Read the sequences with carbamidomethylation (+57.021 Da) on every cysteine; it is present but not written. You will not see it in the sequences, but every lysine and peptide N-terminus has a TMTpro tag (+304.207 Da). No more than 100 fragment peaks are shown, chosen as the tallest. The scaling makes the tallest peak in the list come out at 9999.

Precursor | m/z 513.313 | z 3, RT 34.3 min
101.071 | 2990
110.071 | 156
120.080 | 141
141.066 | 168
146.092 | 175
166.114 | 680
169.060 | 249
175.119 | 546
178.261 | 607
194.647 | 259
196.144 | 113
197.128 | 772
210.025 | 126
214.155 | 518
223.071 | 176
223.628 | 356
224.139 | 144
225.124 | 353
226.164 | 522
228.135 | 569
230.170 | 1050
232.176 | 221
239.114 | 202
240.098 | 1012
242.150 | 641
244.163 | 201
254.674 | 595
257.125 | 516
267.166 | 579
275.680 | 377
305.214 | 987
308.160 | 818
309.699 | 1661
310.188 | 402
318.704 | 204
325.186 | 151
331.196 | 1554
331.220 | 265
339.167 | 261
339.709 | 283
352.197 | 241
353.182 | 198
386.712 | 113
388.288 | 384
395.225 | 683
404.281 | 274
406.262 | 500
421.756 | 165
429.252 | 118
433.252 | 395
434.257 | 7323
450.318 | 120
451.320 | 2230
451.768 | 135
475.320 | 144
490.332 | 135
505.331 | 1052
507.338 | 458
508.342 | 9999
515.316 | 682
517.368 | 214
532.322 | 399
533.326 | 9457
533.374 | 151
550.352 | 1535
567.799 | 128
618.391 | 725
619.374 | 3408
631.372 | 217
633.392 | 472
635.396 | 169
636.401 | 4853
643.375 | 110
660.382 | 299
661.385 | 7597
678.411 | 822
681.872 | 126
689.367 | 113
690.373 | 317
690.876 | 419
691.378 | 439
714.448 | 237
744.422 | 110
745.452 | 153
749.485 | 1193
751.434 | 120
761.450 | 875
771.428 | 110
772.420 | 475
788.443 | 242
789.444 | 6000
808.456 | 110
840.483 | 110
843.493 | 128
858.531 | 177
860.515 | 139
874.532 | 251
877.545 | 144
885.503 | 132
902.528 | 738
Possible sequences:
1) EVQQLQGK (high, 99%)
Modifications: only the fixed ones; Molecular formula: C55[13C]14H118N14[15N]4O20; Calculated mass: 1536.9121 Da; Matched intensity: 74%; Backbone bonds with an ion: 7 of 7; From protein: Ribosome-binding protein 1 (Rrbp1, Q99PL5); Protein's organism: Mus musculus; Measured neutral mass: 1536.917 Da
Ions assigned:
101.07: immonium Q
214.16: internal QL-CO
226.16: y1++
228.14: internal VQ
242.15: internal QL
254.67: y2++
257.13: internal QQ
305.21: tag ion
310.19: y3-NH3++
318.70: y3++
406.26: a1
434.26: b1
451.32: y1
490.33: y2-H2O
505.33: a2
508.34: y2
515.32: b2-H2O
533.33: b2
618.39: y3-H2O
619.37: y3-NH3
633.39: a3
636.40: y3
643.38: b3-H2O
661.39: b3
749.49: y4
761.45: a4
771.43: b4-H2O
772.42: b4-NH3
789.44: b4
860.52: y5-NH3
874.53: a5
877.55: y5
885.50: b5-NH3
902.53: b5

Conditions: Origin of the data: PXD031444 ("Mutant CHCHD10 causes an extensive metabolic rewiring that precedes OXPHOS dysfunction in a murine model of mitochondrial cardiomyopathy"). Material from Mus musculus was analysed. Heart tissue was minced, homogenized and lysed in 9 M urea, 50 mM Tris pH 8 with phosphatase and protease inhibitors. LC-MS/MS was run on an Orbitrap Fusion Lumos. The sample: material: heart. The protease used was trypsin. Run on Orbitrap Fusion Lumos, fragmented with HCD.